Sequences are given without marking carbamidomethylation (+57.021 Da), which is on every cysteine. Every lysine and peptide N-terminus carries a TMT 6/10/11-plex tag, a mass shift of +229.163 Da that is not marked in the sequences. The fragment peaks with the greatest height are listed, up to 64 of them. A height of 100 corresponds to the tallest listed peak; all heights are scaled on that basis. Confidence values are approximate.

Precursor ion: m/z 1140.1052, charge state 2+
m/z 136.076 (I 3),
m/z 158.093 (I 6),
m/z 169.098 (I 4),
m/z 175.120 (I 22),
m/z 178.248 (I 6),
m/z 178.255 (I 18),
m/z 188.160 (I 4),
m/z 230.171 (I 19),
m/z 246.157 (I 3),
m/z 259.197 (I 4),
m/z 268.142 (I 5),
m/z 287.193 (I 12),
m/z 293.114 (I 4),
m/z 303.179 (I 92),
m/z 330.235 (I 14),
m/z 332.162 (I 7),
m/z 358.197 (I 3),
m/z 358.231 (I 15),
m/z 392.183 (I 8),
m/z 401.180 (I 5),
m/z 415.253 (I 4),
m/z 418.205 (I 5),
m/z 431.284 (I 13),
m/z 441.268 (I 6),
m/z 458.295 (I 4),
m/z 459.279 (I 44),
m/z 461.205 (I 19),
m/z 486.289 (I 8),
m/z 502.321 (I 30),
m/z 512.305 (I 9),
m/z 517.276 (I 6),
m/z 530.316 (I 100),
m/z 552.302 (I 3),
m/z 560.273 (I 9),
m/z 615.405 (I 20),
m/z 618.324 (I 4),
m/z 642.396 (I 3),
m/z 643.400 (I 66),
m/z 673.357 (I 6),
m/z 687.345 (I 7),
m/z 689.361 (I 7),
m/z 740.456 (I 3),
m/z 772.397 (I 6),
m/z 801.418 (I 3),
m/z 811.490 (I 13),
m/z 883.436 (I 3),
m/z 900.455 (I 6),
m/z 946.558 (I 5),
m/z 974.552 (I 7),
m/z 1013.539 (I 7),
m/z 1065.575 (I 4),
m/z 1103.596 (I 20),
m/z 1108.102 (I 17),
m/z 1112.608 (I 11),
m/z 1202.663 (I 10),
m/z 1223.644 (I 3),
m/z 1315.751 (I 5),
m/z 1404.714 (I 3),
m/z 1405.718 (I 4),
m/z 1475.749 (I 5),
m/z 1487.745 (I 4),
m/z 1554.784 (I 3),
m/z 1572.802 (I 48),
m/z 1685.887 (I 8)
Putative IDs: {"GATALPAYEVLQM[Oxidation]ATVDGAR": "confident"}
Mods: oxidation on M13 | Calculated monoisotopic mass: 2278.1830 Da | Error: +5.6 ppm | Intensity explained: 90% | Cleavages seen: 18 of 19 | Protein: 5-methylthioadenosine/S-adenosylhomocysteine deaminase (mtaD, B8FRL9) | Protein positions: 326-345 | Taxon: Desulfitobacterium hafniense | Neutral mass: 2278.196 Da | Order taken from the database: Q12-M13
Fragment ions: 530.316 (b4); 303.179 (y3); 643.400 (b5); 1572.802 (y15-CH4SO); 459.279 (b3); 502.321 (a4); 175.120 (y1); 615.405 (a5); 1103.596 (b9); 461.205 (int. PAYE); 230.171 (tag ion); 1108.102 (parent-CH4SO²⁺); 358.231 (b2); 330.235 (a2); 811.490 (b7); 431.284 (a3); 287.193 (b1); 1112.608 (y11-CH4SO); 1202.663 (b10); 560.273 (int. PAYEV); 512.305 (b4-H2O); 392.183 (int. YEV); 1685.887 (y16-CH4SO); 974.552 (b8); 332.162 (int. PAY); 1013.539 (y10-CH4SO); 689.361 (y7); 673.357 (int. PAYEVL); 900.455 (y9-CH4SO); 158.093 (y1-NH3); 517.276 (y5); 772.397 (y8-CH4SO); 441.268 (b3-H2O); 1475.749 (y14-CH4SO); 1315.751 (b11); 946.558 (a8); 401.180 (y4-NH3); 418.205 (y4); 618.324 (y6); 169.098 (int. PA); 293.114 (int. YE); 259.197 (a1); 1405.718 (y13-CH4SO+i); 136.076 (immonium Y); 246.157 (y2); 1404.714 (y13-CH4SO); 740.456 (b6)

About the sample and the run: The sample material stems from Desulfitobacterium hafniense DCB-2. Conditions of this sample: strain: DCB-2; material: cells; extract: OFF-Gel peptide fraction; fraction: 02. Digestion enzyme: trypsin. Spectra were acquired by HCD fragmentation; the instrument was Orbitrap Fusion Lumos.